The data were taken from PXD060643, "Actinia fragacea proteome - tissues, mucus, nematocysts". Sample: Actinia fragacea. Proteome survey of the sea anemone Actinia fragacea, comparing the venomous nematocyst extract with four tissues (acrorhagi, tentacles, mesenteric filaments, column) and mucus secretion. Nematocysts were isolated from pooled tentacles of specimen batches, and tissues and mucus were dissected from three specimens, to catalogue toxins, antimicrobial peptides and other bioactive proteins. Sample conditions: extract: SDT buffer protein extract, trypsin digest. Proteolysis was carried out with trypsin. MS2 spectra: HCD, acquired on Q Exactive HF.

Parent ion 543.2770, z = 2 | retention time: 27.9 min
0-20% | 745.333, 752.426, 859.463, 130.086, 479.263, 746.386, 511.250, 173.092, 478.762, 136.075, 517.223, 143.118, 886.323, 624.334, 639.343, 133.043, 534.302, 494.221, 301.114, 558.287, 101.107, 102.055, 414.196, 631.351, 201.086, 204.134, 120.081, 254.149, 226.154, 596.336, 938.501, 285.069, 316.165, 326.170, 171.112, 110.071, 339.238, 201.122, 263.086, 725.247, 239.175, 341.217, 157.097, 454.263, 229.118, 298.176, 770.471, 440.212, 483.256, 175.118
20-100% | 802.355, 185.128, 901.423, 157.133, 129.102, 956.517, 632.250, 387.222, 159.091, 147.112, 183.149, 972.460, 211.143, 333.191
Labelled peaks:
802.355: y(8)
185.128: b(2)
901.423: y(9)
157.133: a(2)
129.102: y(1)-H2O
632.250: y(6)
147.112: y(1)
972.460: y(10)
745.333: y(7)
130.086: y(1)-NH3
517.223: y(5)
143.118: int AV-CO
101.107: imm K
102.055: imm E
204.134: y(2)
171.112: int AV
201.122: int ID-CO
341.217: b(4)
157.097: int VG
229.118: int ID
Top candidate: IAVGIDN(-nh3)ESGK [medium]